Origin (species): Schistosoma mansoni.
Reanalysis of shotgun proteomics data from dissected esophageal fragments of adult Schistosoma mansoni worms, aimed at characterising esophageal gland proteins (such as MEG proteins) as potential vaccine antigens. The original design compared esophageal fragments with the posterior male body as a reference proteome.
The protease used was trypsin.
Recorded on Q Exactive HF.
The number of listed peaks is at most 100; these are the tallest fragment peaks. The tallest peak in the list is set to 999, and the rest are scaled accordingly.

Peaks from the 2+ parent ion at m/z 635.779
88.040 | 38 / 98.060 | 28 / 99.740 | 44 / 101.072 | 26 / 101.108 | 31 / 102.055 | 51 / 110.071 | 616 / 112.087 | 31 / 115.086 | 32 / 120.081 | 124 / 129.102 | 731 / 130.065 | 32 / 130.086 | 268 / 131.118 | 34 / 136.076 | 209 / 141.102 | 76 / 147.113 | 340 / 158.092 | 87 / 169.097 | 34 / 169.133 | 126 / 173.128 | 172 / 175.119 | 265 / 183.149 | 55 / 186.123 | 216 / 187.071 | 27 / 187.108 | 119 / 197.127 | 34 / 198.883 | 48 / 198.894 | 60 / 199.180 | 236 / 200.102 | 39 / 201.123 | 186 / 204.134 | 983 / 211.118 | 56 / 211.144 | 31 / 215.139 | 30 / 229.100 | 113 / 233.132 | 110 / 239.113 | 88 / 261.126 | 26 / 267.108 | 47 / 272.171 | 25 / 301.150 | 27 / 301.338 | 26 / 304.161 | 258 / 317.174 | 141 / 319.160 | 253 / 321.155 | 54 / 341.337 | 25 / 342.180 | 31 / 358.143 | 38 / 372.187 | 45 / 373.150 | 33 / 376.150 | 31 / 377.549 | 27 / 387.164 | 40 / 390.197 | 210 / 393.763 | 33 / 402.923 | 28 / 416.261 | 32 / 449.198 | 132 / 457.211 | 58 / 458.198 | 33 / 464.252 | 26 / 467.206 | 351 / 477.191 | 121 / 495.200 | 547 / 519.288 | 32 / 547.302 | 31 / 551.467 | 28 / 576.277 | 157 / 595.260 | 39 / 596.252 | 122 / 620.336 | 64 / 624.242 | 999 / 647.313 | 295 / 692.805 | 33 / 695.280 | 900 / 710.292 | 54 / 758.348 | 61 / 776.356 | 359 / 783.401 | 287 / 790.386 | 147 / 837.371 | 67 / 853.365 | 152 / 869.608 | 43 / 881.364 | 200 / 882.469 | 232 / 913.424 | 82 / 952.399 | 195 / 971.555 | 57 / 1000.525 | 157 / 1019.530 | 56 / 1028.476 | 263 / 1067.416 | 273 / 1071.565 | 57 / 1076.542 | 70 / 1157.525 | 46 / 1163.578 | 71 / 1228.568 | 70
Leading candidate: C[+39.9949]LTHEAWADGK 0.70
Observed mass: 1269.543 Da
Fragment ions: immonium D (88.04), immonium K (101.11), immonium E (102.06), immonium H (110.07), y1-H2O (129.10), y1-NH3 (130.09), y1 (147.11), y2-H2O (186.12), internal AD (187.07), y2-NH3 (187.11), internal LT-H2O (197.13), y2 (204.13), internal TH-CO (211.12), internal LT (215.14), a2 (229.10), internal TH (239.11), internal HE (267.11), y3-H2O (301.15), y3 (319.16), b3 (358.14), y4-H2O (372.19), internal WAD (373.15), internal EAW (387.16), y4 (390.20), y8²⁺ (457.21), a4 (467.21), b4-H2O (477.19), b4 (495.20), y5 (576.28), a5 (596.25), b5 (624.24), y6 (647.31), b6 (695.28), y7-H2O (758.35), y7 (776.36), a7 (853.37), b7 (881.36), b8 (952.40), b9 (1067.42)